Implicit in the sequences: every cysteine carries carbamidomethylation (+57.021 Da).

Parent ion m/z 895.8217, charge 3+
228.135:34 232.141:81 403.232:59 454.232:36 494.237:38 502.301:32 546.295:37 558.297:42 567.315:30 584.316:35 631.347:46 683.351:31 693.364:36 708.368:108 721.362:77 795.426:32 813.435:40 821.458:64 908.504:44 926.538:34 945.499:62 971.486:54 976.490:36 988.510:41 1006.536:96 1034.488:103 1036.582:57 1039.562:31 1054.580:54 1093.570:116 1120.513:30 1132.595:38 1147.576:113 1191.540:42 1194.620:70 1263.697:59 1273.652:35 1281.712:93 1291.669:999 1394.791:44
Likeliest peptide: EAEIKELLQLGGLPTSGQITLFDGR
Conf.: 0.99
Mods: none | Elemental formula: C119H197N31O39 | Calculated monoisotopic mass: 2684.4385 Da | Precursor error: +1.8 ppm | Intensity explained: 66% | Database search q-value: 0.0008 | Order not fixed by the main ion series: E1-L7, L8-Q9, L10-G12, G17-Q18, T20-L21, F22-D23, G24-R25
Peak identities: 232.141 (y2 +GR), 494.237 (y4 +FD), 708.368 (y6 +TL), 821.458 (y7 +I), 1006.536 (y9 +GQ), 1093.570 (y10 +S), 1194.620 (y11 +T), 1291.669 (y12 +P), 813.435 (b7), 1054.580 (b9 +LQ), 1281.712 (b12 +LGG), 1394.791 (b13 +L), 1273.652 (y12-H2O), 795.426 (b7-H2O), 908.504 (b8-H2O), 1036.582 (b9-H2O), 1263.697 (b12-H2O), 228.135 (int LGG)

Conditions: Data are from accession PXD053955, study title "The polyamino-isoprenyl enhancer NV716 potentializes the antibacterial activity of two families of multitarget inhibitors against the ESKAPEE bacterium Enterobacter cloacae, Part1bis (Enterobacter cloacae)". Derived from Enterobacter cloacae. Sample details: strain: ATCC 23355; material: cell lysate; extract: streptavidin enrichment of click-labelled proteins. Digestion was done with trypsin. The mass spectrometer used for acquisition was Q Exactive Plus. These are deconvoluted peaks, so an ion of higher charge, the precursor included, can appear at its 1+ m/z.